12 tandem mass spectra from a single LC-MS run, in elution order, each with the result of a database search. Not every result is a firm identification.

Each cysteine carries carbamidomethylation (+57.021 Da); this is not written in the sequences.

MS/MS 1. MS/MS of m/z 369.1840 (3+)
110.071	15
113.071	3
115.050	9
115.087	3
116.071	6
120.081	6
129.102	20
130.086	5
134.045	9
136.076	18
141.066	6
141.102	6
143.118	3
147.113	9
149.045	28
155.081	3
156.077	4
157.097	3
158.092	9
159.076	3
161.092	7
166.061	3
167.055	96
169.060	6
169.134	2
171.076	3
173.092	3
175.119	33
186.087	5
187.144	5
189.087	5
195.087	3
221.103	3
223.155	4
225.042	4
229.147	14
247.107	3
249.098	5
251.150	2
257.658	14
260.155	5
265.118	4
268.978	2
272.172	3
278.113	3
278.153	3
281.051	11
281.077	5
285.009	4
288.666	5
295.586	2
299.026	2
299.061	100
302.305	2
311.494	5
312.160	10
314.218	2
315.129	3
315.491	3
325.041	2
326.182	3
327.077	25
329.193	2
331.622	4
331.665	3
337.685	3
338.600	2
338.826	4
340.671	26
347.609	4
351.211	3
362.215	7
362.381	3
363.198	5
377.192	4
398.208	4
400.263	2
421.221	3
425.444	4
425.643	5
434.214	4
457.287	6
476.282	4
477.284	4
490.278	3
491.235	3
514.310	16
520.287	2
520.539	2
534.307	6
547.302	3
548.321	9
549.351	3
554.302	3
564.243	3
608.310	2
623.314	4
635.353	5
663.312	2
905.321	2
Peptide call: NAEYNPK[GG]R
Certainty: moderate, 80%
Close rivals: something else, very low, 20%
Neutral mass: 1104.530 Da
Fragment ions: Imm-Y = 136.08 | a2 = 158.09 | b2-NH3 = 169.06 | y1 = 175.12 | b2 = 186.09 | y3^2 = 257.66 | b3 = 315.13 | y3 = 514.31

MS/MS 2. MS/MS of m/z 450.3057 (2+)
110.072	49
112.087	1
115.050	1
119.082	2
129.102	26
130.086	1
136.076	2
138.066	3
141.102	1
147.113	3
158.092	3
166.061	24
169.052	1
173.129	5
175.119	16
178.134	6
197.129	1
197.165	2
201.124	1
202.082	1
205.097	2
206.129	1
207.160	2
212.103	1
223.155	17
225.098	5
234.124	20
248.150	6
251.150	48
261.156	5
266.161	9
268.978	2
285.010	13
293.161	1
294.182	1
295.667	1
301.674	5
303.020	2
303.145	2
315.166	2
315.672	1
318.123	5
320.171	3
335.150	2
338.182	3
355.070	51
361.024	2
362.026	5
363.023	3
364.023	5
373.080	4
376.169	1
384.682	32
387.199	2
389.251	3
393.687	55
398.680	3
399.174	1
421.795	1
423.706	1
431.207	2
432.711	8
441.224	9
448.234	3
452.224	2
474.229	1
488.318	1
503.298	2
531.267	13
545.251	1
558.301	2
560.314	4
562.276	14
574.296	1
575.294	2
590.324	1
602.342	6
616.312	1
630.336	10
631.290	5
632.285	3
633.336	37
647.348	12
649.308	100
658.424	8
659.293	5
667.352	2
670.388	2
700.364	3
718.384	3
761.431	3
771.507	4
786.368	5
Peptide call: KIGLVK[GG]K
Certainty: low, 55%
Close rivals: KIGLVKK[GG], very low, 35%
Neutral mass: 898.597 Da
Fragment ions (top candidate): y1-H2O = 129.10 | y1-NH3 = 130.09 | y1 = 147.11 | y2 = 389.25 | y3 = 488.32 | y5 = 658.42 | y6 = 771.51
Probable co-eluting peptide: LHSNLCR [z=2] - y1 = 175.12 | b2 = 251.15 | y2 = 335.15 | b3 = 338.18 | y3 = 448.23 | b4 = 452.22 | y4 = 562.28 | y5 = 649.31 | y6 = 786.37

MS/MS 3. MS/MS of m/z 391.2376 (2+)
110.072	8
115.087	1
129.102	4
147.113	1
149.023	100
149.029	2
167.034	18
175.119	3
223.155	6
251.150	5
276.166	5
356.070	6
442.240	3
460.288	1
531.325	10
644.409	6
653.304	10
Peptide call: HLALATR
Certainty: very high, 99%
Molecular formula: C34H60N12O9
Calculated mass: 780.4606 Da
Mass error: +0.0 ppm
Matched intensity: 23%
Neutral mass: 780.461 Da
Order not fixed by the main ion series: L4-A5
Fragment ions: Imm-H = 110.07 | y1 = 175.12 | a2 = 223.16 | b2 = 251.15 | y2 = 276.17 | y4 = 460.29 | y5 = 531.33 | y6 = 644.41

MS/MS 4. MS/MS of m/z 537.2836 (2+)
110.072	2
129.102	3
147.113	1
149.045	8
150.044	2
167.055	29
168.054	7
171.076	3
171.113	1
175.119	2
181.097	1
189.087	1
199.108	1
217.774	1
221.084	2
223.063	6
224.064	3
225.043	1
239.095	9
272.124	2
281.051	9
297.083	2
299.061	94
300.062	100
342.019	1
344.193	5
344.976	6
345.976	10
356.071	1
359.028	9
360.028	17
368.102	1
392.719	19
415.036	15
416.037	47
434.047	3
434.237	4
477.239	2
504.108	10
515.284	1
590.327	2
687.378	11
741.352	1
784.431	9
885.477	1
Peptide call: TSTPPISSQR
Certainty: high, 90%
Molecular formula: C44H76N14O17
Calculated mass: 1072.5513 Da
Mass error: +1.3 ppm
Matched intensity: 13%
Neutral mass: 1072.553 Da
Order not fixed by the main ion series: T1-S2, S7-Q9
Fragment ions: b2-H2O = 171.08 | y1 = 175.12 | b2 = 189.09 | b3-H2O = 272.12 | y6^2 = 344.19 | y7^2 = 392.72 | y8-H2O^2 = 434.24 | y4 = 477.24 | y5 = 590.33 | y6 = 687.38 | y7 = 784.43 | y8 = 885.48

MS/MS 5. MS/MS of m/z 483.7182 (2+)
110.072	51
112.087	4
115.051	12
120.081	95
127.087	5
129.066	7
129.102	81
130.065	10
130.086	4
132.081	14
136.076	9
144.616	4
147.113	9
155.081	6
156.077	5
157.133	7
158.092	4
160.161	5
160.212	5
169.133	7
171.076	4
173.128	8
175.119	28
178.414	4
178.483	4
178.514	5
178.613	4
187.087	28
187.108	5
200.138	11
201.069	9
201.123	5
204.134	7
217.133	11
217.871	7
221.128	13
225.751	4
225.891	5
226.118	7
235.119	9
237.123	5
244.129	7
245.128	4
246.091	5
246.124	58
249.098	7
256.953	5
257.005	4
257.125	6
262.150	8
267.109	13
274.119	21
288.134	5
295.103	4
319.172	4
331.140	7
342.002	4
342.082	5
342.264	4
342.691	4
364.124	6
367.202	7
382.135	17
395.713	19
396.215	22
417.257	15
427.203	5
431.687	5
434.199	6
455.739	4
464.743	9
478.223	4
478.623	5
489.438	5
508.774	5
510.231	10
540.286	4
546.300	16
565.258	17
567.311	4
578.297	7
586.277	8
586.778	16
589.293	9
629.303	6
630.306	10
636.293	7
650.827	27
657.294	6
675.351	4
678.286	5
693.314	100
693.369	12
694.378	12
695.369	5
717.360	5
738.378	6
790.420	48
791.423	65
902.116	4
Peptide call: SWGASSESR
Certainty: very high, 99%
Molecular formula: C39H59N13O16
Calculated mass: 965.4203 Da
Mass error: +1.6 ppm
Matched intensity: 21%
Neutral mass: 965.422 Da
Order not fixed by the main ion series: S1-W2, S6-E7
Fragment ions: Imm-R-NH3 = 112.09 | y1-NH3 = 158.09 | y1 = 175.12 | y2-NH3 = 245.13 | a2 = 246.12 | y2 = 262.15 | b2 = 274.12 | b3 = 331.14 | y8-NH3^2 = 431.69 | y4 = 478.22 | y5 = 565.26 | y6 = 636.29 | y7 = 693.31

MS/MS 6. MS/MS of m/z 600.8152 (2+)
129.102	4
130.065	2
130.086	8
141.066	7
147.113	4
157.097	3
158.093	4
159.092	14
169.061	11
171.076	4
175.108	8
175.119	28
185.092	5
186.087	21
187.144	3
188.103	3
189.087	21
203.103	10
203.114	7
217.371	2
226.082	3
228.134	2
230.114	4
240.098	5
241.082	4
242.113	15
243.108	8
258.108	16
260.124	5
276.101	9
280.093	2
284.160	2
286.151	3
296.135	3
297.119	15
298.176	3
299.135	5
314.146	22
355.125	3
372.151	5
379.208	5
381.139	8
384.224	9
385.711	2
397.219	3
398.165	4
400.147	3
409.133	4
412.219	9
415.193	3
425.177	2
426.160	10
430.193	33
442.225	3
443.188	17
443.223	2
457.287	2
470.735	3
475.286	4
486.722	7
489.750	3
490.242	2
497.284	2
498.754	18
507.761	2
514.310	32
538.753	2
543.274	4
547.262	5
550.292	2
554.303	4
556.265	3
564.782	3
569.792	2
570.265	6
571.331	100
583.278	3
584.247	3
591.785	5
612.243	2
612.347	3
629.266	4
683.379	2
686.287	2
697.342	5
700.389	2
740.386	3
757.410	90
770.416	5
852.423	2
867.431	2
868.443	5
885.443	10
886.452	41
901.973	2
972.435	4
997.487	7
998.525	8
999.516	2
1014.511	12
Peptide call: TTIDSAHTNIK
Certainty: high, 90%
Molecular formula: C50H85N15O19
Calculated mass: 1199.6146 Da
Mass error: +1.0 ppm
Matched intensity: 10%
Neutral mass: 1199.616 Da
Order not fixed by the main ion series: T8-I10
Fragment ions: y1-H2O = 129.10 | y1-NH3 = 130.09 | y1 = 147.11 | a2 = 175.11 | b2-H2O = 185.09 | b2 = 203.10 | b3-H2O = 298.18 | y7^2 = 385.71 | y8^2 = 443.22 | y4 = 475.29 | y10^2 = 550.29 | y5 = 612.35 | y6 = 683.38 | y7 = 770.42 | y8-H2O = 867.43 | y8 = 885.44 | y9 = 998.53

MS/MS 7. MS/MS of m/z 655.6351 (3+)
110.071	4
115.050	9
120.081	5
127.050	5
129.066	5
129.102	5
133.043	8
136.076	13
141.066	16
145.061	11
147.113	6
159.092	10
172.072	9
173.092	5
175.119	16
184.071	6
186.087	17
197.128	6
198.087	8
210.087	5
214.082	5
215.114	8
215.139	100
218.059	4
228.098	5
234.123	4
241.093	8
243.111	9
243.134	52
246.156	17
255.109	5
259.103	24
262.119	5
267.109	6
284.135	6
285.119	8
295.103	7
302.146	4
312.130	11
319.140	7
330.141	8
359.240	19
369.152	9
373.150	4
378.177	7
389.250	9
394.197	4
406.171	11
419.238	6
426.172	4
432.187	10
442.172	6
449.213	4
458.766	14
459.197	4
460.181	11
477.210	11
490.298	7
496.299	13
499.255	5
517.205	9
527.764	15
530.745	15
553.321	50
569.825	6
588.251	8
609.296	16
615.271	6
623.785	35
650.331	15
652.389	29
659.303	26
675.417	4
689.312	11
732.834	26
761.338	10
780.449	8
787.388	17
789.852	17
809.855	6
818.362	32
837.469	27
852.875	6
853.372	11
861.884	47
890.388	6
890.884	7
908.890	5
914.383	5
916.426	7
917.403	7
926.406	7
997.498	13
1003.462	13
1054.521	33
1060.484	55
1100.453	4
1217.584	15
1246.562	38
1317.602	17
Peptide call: LESGNFAWGSEHCTK[GG]K
Certainty: high, 90%
Close rivals: LESGNFAWGSEHCTKK[GG], very low, 5%
Molecular formula: C84H125N25O28S
Calculated mass: 1963.8847 Da
Mass error: -0.6 ppm
Matched intensity: 54%
Neutral mass: 1963.883 Da
Order not fixed by the main ion series: none
Fragment ions (top candidate): Imm-H = 110.07 | Imm-F = 120.08 | int. SG-H2O = 127.05 | y1-H2O = 129.10 | Imm-C(cam) = 133.04 | int. SG = 145.06 | y1 = 147.11 | Imm-W = 159.09 | int. GN = 172.07 | a2 = 215.14 | int. NF-CO = 234.12 | int. SGN-H2O = 241.09 | b2 = 243.13 | int. SGN = 259.10 | int. NF = 262.12 | int. EH = 267.11 | int. GNF = 319.14 | y2 = 389.25 | y5^2 = 394.20 | int. SGNF = 406.17 | int. WGSE = 460.18 | y3 = 490.30 | y8^2 = 530.75 | y9-NH3^2 = 615.27 | y9^2 = 623.79 | y4 = 650.33 | y10^2 = 659.30 | y11^2 = 732.83 | y5 = 787.39 | y12^2 = 789.85 | y13-NH3^2 = 809.86 | y13^2 = 818.36 | y14-H2O^2 = 852.88 | y14-NH3^2 = 853.37 | y14^2 = 861.88 | y6 = 916.43 | y15-H2O^2 = 917.40 | y15^2 = 926.41 | y7 = 1003.46 | y8 = 1060.48 | y9 = 1246.56 | y10 = 1317.60
Probable co-eluting peptide: GGAGSGGGSCYGCGQVGHLAR [z=3] - b2 = 115.05 | y1 = 175.12 | b3 = 186.09 | b4 = 243.11 | y2 = 246.16 | b5 = 330.14 | y3 = 359.24 | y4 = 496.30 | y5 = 553.32 | y6 = 652.39 | y7 = 780.45 | y8 = 837.47 | y9 = 997.50 | y10 = 1054.52 | y11 = 1217.58

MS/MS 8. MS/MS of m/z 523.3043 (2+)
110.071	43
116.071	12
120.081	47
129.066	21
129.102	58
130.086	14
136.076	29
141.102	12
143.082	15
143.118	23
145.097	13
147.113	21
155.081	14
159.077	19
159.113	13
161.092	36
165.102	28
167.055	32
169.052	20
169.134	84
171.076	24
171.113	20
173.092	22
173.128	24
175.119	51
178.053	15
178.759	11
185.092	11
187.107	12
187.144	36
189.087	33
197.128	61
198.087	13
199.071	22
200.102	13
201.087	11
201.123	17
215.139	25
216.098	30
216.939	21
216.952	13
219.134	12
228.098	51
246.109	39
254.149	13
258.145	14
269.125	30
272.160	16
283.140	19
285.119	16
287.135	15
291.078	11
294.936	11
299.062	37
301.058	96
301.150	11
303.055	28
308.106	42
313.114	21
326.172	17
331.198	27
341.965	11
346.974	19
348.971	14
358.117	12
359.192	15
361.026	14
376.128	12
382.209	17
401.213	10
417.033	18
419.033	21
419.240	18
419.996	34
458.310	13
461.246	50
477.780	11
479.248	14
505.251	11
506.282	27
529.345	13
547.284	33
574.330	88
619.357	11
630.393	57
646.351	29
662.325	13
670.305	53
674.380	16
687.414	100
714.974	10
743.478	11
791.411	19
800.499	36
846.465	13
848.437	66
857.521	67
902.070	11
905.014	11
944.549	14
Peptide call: TSGLLINTAR
Certainty: very high, 99%
Molecular formula: C44H80N14O15
Calculated mass: 1044.5928 Da
Mass error: +1.2 ppm
Matched intensity: 27%
Neutral mass: 1044.594 Da
Order not fixed by the main ion series: N7-A9
Fragment ions: a2 = 161.09 | b2-H2O = 171.08 | y1 = 175.12 | b2 = 189.09 | b3-H2O = 228.10 | b3 = 246.11 | int. SGL = 258.15 | int. NTA-H2O = 269.13 | int. NTA = 287.14 | a4 = 331.20 | b4 = 359.19 | y4 = 461.25 | y5 = 574.33 | y6 = 687.41 | y7 = 800.50 | y8 = 857.52 | y9 = 944.55

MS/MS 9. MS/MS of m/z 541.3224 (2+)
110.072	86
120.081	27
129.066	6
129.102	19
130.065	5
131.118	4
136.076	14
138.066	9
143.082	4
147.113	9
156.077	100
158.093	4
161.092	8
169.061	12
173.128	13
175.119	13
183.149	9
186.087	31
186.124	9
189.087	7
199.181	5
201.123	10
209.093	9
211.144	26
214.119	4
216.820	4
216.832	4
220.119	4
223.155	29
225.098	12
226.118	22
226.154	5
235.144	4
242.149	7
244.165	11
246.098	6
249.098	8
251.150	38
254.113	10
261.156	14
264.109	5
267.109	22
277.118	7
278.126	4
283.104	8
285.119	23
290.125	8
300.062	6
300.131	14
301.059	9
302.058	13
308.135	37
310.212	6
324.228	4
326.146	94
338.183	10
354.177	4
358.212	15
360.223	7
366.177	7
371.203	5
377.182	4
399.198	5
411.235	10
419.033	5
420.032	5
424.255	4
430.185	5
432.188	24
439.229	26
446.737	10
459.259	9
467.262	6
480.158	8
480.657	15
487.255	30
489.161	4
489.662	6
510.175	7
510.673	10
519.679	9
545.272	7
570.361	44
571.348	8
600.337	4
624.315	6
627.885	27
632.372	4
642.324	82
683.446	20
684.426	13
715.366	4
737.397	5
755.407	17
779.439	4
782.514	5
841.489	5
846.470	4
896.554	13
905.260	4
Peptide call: GQNVLPLVNK
Certainty: high, 90%
Molecular formula: C48H84N14O14
Calculated mass: 1080.6291 Da
Mass error: +1.0 ppm
Matched intensity: 15%
Neutral mass: 1080.630 Da
Order not fixed by the main ion series: G1-Q2, P6-L7
Fragment ions: y1-H2O = 129.10 | y1 = 147.11 | a2 = 158.09 | b2-NH3 = 169.06 | b2 = 186.09 | y2 = 261.16 | b3-NH3 = 283.10 | b3 = 300.13 | y3 = 360.22 | a4 = 371.20 | b4 = 399.20 | y5 = 570.36 | y6 = 683.45 | y7 = 782.51 | y8 = 896.55

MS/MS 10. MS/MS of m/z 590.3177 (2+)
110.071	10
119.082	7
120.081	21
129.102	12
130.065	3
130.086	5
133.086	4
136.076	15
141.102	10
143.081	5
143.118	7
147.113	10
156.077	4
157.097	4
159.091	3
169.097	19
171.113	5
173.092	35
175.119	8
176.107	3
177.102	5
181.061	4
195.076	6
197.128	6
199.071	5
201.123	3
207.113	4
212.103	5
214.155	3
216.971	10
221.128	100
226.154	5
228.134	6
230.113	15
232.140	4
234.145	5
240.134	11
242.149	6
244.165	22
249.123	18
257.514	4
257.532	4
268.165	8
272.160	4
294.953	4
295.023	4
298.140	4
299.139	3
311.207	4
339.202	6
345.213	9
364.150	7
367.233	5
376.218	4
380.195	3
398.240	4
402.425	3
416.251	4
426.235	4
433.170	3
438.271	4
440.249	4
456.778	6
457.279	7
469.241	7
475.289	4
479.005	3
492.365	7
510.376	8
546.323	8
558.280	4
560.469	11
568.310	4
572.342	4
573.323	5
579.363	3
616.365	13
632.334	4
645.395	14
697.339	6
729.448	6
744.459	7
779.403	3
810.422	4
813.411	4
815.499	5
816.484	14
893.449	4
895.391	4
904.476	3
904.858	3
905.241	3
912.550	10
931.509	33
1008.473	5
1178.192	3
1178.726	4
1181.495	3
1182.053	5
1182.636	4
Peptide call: TFDSLSLATPK
Certainty: very high, 99%
Molecular formula: C53H86N12O18
Calculated mass: 1178.6183 Da
Mass error: +2.2 ppm
Matched intensity: 37%
Neutral mass: 1178.621 Da
Order not fixed by the main ion series: T1-F2, S6-L7
Fragment ions: Imm-F = 120.08 | y1-H2O = 129.10 | y1-NH3 = 130.09 | y1 = 147.11 | a2 = 221.13 | y2-H2O = 226.15 | y2 = 244.17 | b2 = 249.12 | int. SLA = 272.16 | y3 = 345.21 | b3 = 364.15 | y4-H2O = 398.24 | y4 = 416.25 | b4-H2O = 433.17 | y6 = 616.37 | y7 = 729.45 | y8 = 816.48 | y9 = 931.51

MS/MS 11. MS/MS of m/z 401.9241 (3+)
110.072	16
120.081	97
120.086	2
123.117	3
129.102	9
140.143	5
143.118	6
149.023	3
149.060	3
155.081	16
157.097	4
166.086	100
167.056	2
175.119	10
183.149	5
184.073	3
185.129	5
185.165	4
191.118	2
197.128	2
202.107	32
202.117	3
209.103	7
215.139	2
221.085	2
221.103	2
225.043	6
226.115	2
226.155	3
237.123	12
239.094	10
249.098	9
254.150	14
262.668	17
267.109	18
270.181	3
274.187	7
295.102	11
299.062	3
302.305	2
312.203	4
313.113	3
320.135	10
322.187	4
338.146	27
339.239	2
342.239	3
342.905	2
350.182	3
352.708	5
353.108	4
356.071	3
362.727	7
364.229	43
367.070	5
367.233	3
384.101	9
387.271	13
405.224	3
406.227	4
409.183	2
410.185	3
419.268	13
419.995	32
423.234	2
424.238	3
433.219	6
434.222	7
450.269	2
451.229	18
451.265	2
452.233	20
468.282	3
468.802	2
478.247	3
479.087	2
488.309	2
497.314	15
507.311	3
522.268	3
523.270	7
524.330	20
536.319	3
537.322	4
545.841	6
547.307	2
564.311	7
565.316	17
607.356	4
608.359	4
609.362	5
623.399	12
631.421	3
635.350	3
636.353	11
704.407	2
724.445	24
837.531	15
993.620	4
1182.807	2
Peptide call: LPGVLTVHLVR
Certainty: very high, 99%
Molecular formula: C56H98N16O13
Calculated mass: 1202.7499 Da
Mass error: +0.5 ppm
Matched intensity: 29%
Neutral mass: 1202.750 Da
Order not fixed by the main ion series: none
Fragment ions: Imm-H = 110.07 | y1 = 175.12 | a2 = 183.15 | int. PGV = 254.15 | y4^2 = 262.67 | int. GVL = 270.18 | y2 = 274.19 | y5^2 = 312.20 | a4 = 339.24 | y6^2 = 362.73 | y10^3 = 364.23 | b4 = 367.23 | y3 = 387.27 | y7^2 = 419.27 | int. LTVH = 451.27 | int. PGVLT = 468.28 | y8^2 = 468.80 | y9-H2O^2 = 488.31 | y9^2 = 497.31 | y4 = 524.33 | y10-NH3^2 = 537.32 | y10^2 = 545.84 | y5 = 623.40 | y6 = 724.45 | y7 = 837.53 | y9 = 993.62

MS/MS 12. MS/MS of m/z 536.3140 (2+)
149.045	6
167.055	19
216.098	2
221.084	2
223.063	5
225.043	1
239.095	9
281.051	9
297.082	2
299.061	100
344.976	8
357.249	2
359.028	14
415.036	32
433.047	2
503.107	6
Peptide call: SQLWTVPIK
Certainty: high, 90%
Molecular formula: C51H82N12O13
Calculated mass: 1070.6124 Da
Mass error: +0.9 ppm
Matched intensity: 2%
Neutral mass: 1070.613 Da
Order not fixed by the main ion series: S1-Q2, L3-V6, P7-K9
Fragment ions: b2 = 216.10 | y3 = 357.25

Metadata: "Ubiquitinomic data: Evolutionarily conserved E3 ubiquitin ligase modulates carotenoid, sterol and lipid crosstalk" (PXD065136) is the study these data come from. The sample was prepared from Phaffia rhodozyma. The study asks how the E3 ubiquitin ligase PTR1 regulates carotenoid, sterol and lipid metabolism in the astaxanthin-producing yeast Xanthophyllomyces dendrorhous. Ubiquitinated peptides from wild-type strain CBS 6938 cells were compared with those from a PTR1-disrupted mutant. Experimental condition: strain: CBS 6938; genotype: wild type; material: cells; time: 12 h culture; extract: K-ε-GG ubiquitin remnant peptide enrichment. Proteolysis was carried out with trypsin. Spectra were recorded on Q Exactive HF-X using HCD fragmentation.